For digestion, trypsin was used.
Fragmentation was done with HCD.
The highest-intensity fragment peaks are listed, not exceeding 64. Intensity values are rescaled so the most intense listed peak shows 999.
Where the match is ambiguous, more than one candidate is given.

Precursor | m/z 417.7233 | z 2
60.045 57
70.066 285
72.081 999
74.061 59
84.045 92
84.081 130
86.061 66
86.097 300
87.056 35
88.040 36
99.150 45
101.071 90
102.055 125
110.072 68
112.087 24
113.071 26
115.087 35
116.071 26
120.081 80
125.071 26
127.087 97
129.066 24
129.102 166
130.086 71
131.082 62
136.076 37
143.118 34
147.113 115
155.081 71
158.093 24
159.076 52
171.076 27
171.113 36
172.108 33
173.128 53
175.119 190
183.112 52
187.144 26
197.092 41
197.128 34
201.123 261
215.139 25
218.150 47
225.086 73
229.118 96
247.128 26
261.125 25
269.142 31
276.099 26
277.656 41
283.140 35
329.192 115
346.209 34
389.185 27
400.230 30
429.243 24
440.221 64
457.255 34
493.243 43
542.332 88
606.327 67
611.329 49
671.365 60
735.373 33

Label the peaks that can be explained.
72.081 (Imm-V); 84.045 (Imm-E-H2O); 84.081 (Imm-K-NH3); 86.097 (Imm-L/I); 101.071 (Imm-Q); 102.055 (Imm-E); 129.102 (y1-H2O); 130.086 (y1-NH3); 147.113 (y1); 201.123 (a2); 218.150 (y2); 229.118 (b2); 247.128 (y4++); 261.125 (int(LM[Oxidation])); 276.099 (int(M[Oxidation]Q)); 346.209 (y3); 389.185 (int(LM[Oxidation]Q)); 429.243 (y4-CH4SO); 493.243 (y4); 542.332 (y5-CH4SO); 606.327 (y5); 735.373 (y6)

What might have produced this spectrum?
VELM[Oxidation]QAK [99%]

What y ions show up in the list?
y1, y2, y3, y4, y5 and y6.

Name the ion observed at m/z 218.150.
Ion y2 is the peak at m/z 218.150: the last 2 residues (AK), charge 1+.

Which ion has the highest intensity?
It is Imm-V at m/z 72.081: the immonium ion of valine.